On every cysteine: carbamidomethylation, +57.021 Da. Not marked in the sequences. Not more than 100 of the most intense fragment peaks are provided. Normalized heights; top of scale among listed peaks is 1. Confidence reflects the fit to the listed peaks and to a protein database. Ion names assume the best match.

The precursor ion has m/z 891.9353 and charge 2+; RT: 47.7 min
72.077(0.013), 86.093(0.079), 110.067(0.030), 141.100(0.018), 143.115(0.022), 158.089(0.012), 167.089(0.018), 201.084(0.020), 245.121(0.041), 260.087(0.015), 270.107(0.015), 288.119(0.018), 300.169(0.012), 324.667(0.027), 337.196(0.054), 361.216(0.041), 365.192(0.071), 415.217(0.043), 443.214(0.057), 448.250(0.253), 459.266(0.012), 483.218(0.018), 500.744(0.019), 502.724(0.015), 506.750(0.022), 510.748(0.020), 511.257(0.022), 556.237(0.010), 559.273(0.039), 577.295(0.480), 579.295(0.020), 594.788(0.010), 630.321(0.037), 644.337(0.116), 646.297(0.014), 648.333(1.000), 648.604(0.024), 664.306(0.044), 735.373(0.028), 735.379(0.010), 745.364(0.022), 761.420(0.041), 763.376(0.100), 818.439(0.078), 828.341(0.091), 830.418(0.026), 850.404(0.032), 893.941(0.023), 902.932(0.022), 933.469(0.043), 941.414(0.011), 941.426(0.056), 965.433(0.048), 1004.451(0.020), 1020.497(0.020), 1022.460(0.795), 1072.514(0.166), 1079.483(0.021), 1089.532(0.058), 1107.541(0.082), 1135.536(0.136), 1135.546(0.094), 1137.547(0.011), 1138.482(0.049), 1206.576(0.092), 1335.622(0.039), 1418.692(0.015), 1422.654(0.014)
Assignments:
- 361.216: y3
- 448.250: y4
- 577.295: y5
- 648.333: y6
- 761.420: y7
- 818.439: y8
- 933.469: y9
- 1020.497: y10
- 510.748: y10^2
- 1418.692: y14
- 365.192: b4
- 664.306: b7
- 763.376: b8
- 850.404: b9
- 965.433: b10
- 483.218: b10^2
- 1022.460: b11
- 1135.536: b12
- 1206.576: b13
- 1335.622: b14
- 1422.654: b15
- 158.089: y1-NH3
- 245.121: y2-NH3
- 630.321: y6-H2O
- 559.273: b6-H2O
- 646.297: b7-H2O
- 745.364: b8-H2O
- 1004.451: b11-H2O
- 502.724: b11-H2O^2
- 594.788: b13-H2O^2
- 143.115: a2
- 337.196: a4
- 735.379: a8
- 1107.541: a12
- 260.087: int SDG
- 270.107: int AES-H2O
- 288.119: int AES
Best candidate: GLGHPDSVSDGIAESVSR (prob. 0.99)
Mods: none
Formula: C73H119N23O29
Share of listed intensity explained: 76%
Backbone bonds with an ion: 10 of 17
Organism: Cuniculiplasma divulgatum
Precursor neutral mass: 1781.856 Da
Residues the ladder does not order: G1-H4, P5-S7, V16-R18

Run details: This sample is of Cuniculiplasma divulgatum origin. Experimental condition: strain: S5 (JCM 30642T); material: cells; medium: modified DSMZ medium 88. The proteins were cleaved with trypsin.